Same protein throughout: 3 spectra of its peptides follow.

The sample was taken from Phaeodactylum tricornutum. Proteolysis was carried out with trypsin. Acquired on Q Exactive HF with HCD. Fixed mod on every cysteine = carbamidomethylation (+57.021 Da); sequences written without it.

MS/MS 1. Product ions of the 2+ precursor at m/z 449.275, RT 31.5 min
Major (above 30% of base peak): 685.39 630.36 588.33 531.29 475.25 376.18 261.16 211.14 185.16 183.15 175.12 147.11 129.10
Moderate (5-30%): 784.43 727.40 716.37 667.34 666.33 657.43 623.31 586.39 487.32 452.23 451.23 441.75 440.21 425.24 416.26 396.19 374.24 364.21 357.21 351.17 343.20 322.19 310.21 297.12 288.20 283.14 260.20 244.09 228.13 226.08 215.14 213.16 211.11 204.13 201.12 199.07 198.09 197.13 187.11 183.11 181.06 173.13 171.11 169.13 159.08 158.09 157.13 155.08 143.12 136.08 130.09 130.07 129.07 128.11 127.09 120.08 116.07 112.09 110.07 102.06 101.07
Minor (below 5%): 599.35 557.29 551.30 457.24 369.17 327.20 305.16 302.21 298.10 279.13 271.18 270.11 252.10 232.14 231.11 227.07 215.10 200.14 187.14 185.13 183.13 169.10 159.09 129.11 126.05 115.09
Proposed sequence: IVPLVDGGK
Estimated confidence: 0.99
Alternatives: -
Fragment matches: {"y1+": 147.11, "y2+": 204.13, "y3+": 261.16, "y4+": 376.18, "y5+": 475.25, "y6+": 588.33, "y7+": 685.39, "y7++": 343.20, "b2+": 213.16, "b3+": 310.21, "y1-H2O+": 129.10, "y1-NH3+": 130.09, "y2-NH3+": 187.11, "y5-H2O+": 457.24, "a2+": 185.16, "internal PLVD": 425.24}

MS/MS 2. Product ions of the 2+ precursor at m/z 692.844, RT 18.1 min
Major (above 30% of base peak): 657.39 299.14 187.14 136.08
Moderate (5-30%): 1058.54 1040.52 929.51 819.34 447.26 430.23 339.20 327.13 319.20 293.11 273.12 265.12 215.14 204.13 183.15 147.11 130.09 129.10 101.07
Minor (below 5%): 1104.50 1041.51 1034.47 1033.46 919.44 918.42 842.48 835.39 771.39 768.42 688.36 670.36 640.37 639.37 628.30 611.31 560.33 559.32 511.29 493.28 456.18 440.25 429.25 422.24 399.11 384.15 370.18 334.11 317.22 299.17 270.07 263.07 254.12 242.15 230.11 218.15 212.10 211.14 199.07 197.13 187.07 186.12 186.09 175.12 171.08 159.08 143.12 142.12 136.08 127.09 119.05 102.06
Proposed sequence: YYESGQPIQTAK
Estimated confidence: 0.99
Alternatives: -
Fragment matches: {"y1+": 147.11, "y2+": 218.15, "y3+": 319.20, "y4+": 447.26, "y5+": 560.33, "y6+": 657.39, "y8+": 842.48, "y9+": 929.51, "y10+": 1058.54, "y11++": 611.31, "b2+": 327.13, "b3+": 456.18, "y1-H2O+": 129.10, "y1-NH3+": 130.09, "y4-H2O+": 429.25, "y4-NH3+": 430.23, "y6-H2O+": 639.37, "y6-NH3+": 640.37, "y7-NH3+": 768.42, "y10-NH3+": 1041.51, "a2+": 299.14, "internal PI-CO": 183.15, "internal GQ": 186.09, "internal PI": 211.14, "internal QT-H2O": 212.10, "internal QT": 230.11, "internal IQ": 242.15, "internal YE-CO": 265.12, "internal SGQ": 273.12, "internal YE": 293.11, "internal QPI": 339.20, "internal PIQT": 440.25, "internal PIQTA": 511.29, "immonium Q": 101.07, "immonium E": 102.06, "immonium Y": 136.08}
Another precursor seems to contribute: TLADM(+15.99)M(+15.99)ENQLGK [z=2] - y2+ 204.13, b2+ 215.14, y3+ 317.22, y5+ 559.32, y6+ 688.36, y7+ 835.39

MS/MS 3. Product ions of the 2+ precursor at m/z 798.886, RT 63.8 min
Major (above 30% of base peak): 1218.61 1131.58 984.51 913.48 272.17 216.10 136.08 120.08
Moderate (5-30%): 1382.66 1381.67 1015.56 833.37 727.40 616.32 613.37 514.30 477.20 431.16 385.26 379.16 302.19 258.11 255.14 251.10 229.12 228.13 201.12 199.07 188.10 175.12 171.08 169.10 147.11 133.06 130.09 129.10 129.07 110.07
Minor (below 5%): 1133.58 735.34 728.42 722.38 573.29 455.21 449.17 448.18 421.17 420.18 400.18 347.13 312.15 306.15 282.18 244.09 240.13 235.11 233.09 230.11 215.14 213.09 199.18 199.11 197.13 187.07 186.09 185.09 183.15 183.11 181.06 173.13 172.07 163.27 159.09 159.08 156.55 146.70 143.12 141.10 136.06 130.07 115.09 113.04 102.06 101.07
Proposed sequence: TNYSFADANVEIPR
Estimated confidence: 0.99
Alternatives: -
Fragment matches: {"y1+": 175.12, "y2+": 272.17, "y3+": 385.26, "y4+": 514.30, "y5+": 613.37, "y6+": 727.40, "y8+": 913.48, "y9+": 984.51, "y10+": 1131.58, "y11+": 1218.61, "y12+": 1381.67, "b2+": 216.10, "b3+": 379.16, "y2-NH3+": 255.14, "b2-NH3+": 199.07, "b4-H2O+": 448.18, "b4-NH3+": 449.17, "a2+": 188.10, "internal AD-CO": 159.08, "internal AN": 186.09, "internal AD": 187.07, "internal VE-CO": 201.12, "internal VE": 229.12, "internal YS-H2O": 233.09, "internal SF": 235.11, "internal YS": 251.10, "internal ADA": 258.11, "internal SFA": 306.15, "internal DANV": 400.18, "internal SFAD": 421.17, "immonium E": 102.06, "immonium F": 120.08, "immonium Y": 136.08, "y12+ M+1": 1382.66}

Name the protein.
NAD-dependent epimerase/dehydratase domain-containing protein (PHATRDRAFT_17671, B7FQ48).

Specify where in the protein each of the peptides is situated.
YYESGQPIQTAK (133-144), TNYSFADANVEIPR (152-165), IVPLVDGGK (241-249).

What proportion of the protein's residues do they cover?
Together they cover 35 out of 397 residues (9%).